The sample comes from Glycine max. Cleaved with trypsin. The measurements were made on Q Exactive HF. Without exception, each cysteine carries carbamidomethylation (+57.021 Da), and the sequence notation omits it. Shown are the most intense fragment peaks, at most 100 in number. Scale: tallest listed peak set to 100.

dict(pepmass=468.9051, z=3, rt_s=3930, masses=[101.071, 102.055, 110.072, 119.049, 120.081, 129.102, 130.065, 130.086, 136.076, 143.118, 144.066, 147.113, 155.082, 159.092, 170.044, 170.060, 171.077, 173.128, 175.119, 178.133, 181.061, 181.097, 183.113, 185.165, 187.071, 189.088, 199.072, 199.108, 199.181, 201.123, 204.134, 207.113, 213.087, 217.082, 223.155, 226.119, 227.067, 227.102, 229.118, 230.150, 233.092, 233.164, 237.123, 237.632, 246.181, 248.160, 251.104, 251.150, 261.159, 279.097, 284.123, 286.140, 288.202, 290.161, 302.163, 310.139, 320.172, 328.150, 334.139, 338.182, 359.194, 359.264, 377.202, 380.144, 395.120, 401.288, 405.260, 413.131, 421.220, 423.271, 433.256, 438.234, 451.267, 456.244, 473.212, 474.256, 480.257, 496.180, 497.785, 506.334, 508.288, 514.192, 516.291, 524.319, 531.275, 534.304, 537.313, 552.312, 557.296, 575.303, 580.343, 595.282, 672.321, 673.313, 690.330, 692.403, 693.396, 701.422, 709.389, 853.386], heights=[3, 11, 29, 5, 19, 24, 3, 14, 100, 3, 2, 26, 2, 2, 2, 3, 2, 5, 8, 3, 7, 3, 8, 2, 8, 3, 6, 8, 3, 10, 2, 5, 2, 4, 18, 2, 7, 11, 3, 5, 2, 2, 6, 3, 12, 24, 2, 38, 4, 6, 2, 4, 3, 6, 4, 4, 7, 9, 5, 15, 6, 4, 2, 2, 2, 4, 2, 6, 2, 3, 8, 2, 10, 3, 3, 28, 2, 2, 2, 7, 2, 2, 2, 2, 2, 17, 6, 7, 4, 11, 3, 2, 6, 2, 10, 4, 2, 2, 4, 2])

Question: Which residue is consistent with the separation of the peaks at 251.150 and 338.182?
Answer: Gap of 87.032 observed, consistent with residue mass 87.032 for serine (S).

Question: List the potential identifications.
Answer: HLSLTYDTPETK
How sure: confident

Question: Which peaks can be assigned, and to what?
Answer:
102.055,imm. E
110.072,imm. H
129.102,y1-H2O
130.086,y1-NH3
136.076,imm. Y
147.113,y1
173.128,int LS-CO
181.097,int TP-H2O
183.113,int LS-H2O
189.088,int DT-CO
199.072,int DT-H2O
199.108,int TP
201.123,int LS
217.082,int DT
223.155,a2
227.102,int PE
229.118,y4-NH3++
230.150,y2-H2O
237.632,y4++
248.160,y2
251.104,int YD-CO
251.150,b2
279.097,int YD
310.139,int TPE-H2O
320.172,b3-H2O
328.150,int TPE
338.182,b3
359.194,y3-H2O
377.202,y3
380.144,int TYD
423.271,a4
433.256,b4-H2O
451.267,b4
456.244,y4-H2O
474.256,y4
524.319,a5
534.304,b5-H2O
552.312,b5
557.296,y5-H2O
575.303,y5
672.321,y6-H2O
690.330,y6
853.386,y7

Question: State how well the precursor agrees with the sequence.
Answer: The calculated m/z is 468.9050, so the error is +0.1 ppm.

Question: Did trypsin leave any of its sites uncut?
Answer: No site was missed.

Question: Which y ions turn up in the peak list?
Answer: y1, y2, y3, y4, y5, y6 and y7.